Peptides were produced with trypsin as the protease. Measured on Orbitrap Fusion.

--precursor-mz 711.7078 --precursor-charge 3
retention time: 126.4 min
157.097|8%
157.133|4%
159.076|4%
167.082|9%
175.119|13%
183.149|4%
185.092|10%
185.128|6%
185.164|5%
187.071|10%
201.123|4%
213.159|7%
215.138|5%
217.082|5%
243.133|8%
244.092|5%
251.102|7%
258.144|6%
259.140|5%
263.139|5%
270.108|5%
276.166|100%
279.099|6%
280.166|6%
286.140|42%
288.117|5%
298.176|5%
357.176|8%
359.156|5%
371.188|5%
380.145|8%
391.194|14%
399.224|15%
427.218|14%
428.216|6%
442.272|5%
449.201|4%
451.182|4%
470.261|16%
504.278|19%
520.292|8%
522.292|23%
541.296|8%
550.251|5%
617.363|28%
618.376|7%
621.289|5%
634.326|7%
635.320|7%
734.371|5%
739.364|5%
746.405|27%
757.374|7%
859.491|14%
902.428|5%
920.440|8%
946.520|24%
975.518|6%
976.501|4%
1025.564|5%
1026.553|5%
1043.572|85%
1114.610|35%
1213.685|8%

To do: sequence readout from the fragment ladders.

The precursor at m/z 711.7078, charge 3+, has a neutral mass of 2132.102 Da.

Reading from the C-terminal end, the y series starts at water plus a proton (19.018):
y1 175.119: +156.101 = R
y2 276.166: +101.047 = T
y3 391.194: +115.028 = D
y4 504.278: +113.084 = L/I
y5 617.363: +113.085 = L/I
y6 746.405: +129.042 = E
y7 859.491: +113.086 = L/I
y8 946.520: +87.029 = S
y9 1043.572: +97.052 = P
y10 1114.610: +71.038 = A
y11 1213.685: +99.075 = V
Subtracting the last y ion from MH+: 919.42 = unidentified residues

b ions read from the N-terminal end; the starting point is a proton (1.007):
b(n) 187.071: +186.064 = tentatively W, or A + D, or E + G, order unknown
b(n) 286.140: +99.069 = V
b(n) 399.224: +113.084 = L/I
b(n) 470.261: +71.037 = A
b(n) 541.296: +71.035 = A
b(n) 757.374: +216.078 = tentatively D + T, or E + S, order unknown
b(n) 920.440: +163.066 = Y

Together the steps give [186.064 Da]VLAA[216.078 Da]YVAPSLELLDTR, with each open stretch written as its mass. L is written for L/I.

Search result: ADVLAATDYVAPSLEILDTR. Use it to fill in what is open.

AD weighs 186.064, for the gap of 186.064.
TD weighs 216.075, for the gap of 216.078.
Peptide mass: 2132.100 Da (calculated).

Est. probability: 0.99
Marked peaks: 175.119: y1, 276.166: y2, 391.194: y3, 504.278: y4, 617.363: y5, 746.405: y6, 859.491: y7, 946.520: y8, 1043.572: y9, 522.292: y9(2+), 1114.610: y10, 1213.685: y11, 187.071: b2, 286.140: b3, 399.224: b4, 470.261: b5, 541.296: b6, 757.374: b8, 920.440: b9, 259.140: y2-NH3, 1025.564: y9-H2O, 1026.553: y9-NH3, 739.364: b8-H2O, 902.428: b9-H2O, 159.076: a2, 258.144: a3, 157.097: int(PS-CO), 157.133: int(LA-CO), 167.082: int(PS-H2O), 185.092: int(PS), 185.128: int(LA), 185.164: int(VL-CO), 201.123: int(SL), 213.159: int(VL), 215.138: int(LE-CO), 217.082: int(TD), 243.133: int(LE), 251.102: int(DY-CO), 263.139: int(YV), 270.108: int(ATD-H2O), 279.099: int(DY), 280.166: int(PSL-H2O), 288.117: int(ATD), 298.176: int(PSL), 359.156: int(AATD), 380.145: int(TDY), 427.218: int(PSLE), 449.201: int(DYVA), 451.182: int(ATDY)